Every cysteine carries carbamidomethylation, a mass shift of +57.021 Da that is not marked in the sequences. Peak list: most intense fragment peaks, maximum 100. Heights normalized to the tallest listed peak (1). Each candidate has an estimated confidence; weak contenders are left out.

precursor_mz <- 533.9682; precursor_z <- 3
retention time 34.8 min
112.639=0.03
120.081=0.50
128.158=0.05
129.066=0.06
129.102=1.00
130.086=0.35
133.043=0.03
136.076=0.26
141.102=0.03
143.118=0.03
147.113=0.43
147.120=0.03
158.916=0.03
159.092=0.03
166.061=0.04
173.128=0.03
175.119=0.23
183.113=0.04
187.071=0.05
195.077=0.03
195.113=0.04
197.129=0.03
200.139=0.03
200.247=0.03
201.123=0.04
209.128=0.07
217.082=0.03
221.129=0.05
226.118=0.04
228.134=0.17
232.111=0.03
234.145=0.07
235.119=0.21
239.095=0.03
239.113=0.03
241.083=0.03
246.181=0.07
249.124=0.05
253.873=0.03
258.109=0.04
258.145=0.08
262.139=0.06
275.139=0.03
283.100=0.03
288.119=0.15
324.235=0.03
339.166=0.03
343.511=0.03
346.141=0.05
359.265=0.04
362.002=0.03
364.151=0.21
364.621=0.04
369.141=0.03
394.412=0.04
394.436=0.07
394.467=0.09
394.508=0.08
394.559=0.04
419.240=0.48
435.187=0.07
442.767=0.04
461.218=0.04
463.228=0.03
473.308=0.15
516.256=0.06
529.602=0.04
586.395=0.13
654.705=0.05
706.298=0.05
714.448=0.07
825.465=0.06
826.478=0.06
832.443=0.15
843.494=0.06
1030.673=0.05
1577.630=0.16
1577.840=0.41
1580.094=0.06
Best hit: IKQCVQEQINIVK
Est. probability: 99%
Elemental formula: C69H122N20O21S; Monoisotopic mass: 1598.8814 Da; Backbone bonds with an ion: 7 of 12; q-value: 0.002; Neutral mass: 1598.883 Da; Order not shown by the fragments: I1-Q6
Marked peaks:
- 129.102: y1-H2O
- 147.113: y1
- 130.086: y1-NH3
- 473.308: y4
- 586.395: y5
- 246.181: y2
- 714.448: y6
- 843.494: y7
- 359.265: y3
- 133.043: C(cam) immonium

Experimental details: Organism of origin: Schistosoma mansoni. Enzyme used for proteolysis: trypsin.